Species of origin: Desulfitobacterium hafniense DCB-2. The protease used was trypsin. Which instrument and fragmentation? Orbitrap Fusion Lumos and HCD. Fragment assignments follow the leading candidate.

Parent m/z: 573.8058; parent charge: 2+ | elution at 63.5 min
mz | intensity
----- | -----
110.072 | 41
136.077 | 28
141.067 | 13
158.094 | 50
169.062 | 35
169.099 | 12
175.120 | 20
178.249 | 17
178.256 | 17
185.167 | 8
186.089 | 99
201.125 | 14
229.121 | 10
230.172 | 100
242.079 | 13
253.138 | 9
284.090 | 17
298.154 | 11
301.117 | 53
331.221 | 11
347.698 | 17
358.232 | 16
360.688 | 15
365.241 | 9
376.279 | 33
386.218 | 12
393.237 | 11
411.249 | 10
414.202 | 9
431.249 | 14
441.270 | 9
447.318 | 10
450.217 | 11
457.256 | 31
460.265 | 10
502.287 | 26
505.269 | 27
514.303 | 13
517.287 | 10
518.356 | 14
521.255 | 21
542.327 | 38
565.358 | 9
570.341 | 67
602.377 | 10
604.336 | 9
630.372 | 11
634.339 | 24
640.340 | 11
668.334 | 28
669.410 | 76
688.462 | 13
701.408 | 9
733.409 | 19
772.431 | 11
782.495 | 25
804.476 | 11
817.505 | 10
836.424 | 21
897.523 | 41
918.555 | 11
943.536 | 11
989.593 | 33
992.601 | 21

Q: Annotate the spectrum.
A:
| m/z | ion |
|---|---|
| 175.120 | y1+ +R |
| 450.217 | y4+ +AM(+15.99)G |
| 521.255 | y5+ +A |
| 634.339 | y6+ +I |
| 733.409 | y7+ +V |
| 186.089 | b2+ +NA |
| 301.117 | b3+ +D |
| 414.202 | b4+ +I |
| 386.218 | y4-CH4SO+ |
| 457.256 | y5-CH4SO+ |
| 570.341 | y6-CH4SO+ |
| 669.410 | y7-CH4SO+ |
| 782.495 | y8-CH4SO+ |
| 897.523 | y9-CH4SO+ |
| 169.062 | b2-NH3+ |
| 284.090 | b3-NH3+ |
| 158.094 | a2+ |

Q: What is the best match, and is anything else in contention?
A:
- NADIVIAAM(+15.99)GR (prob. 0.99)

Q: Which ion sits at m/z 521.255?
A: The peak at m/z 521.255 is the ion y5+, which here means the last 5 residues (AAMGR), charge 1+.

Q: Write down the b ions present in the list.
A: b2, b3 and b4.